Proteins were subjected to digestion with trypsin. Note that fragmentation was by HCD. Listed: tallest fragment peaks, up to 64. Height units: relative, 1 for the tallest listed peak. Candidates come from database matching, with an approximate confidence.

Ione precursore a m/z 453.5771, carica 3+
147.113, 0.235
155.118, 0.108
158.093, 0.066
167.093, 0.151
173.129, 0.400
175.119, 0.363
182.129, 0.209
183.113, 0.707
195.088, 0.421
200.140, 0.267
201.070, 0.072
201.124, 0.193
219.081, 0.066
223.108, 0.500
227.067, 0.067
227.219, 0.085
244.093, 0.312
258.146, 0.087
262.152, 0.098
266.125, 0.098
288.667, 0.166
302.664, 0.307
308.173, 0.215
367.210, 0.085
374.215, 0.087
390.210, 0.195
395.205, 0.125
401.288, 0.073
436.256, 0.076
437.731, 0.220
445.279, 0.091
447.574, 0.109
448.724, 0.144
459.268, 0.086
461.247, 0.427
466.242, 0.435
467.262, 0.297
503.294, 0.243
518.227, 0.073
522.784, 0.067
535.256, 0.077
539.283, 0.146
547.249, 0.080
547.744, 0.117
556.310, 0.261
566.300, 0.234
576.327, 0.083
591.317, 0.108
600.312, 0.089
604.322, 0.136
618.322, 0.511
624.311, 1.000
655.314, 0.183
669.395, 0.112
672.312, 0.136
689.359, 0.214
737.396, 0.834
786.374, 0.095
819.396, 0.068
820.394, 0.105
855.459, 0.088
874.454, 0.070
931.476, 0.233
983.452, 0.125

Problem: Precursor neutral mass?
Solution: 1357.709 Da, calculated as (m/z − 1.00728) × 3.

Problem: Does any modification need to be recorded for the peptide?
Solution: No, none to report.

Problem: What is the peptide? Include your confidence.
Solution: QVSIGHLYSAQR
Confidence in the match: very strong
Lower-ranked matches: n/a

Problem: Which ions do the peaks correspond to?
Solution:
175.119  y1
374.215  y3
461.247  y4
624.311  y5
737.396  y6
874.454  y7
437.731  y7^2
931.476  y8
466.242  y8^2
522.784  y9^2
566.300  y10^2
158.093  y1-NH3
467.262  b5-H2O
604.322  b6-H2O
302.664  b6-H2O^2
200.140  a2
447.574  precursor-H2O^3
258.146  int SIG
308.173  int IGH
395.205  int SIGH
Probably mixed in: KLEGQLADLQSR, 3+, precursor 453.25. Ions: y2 262.152, y3 390.210, y4 503.294, b5 556.310, y5 618.322, b6 669.395, y6 689.359, b8 855.459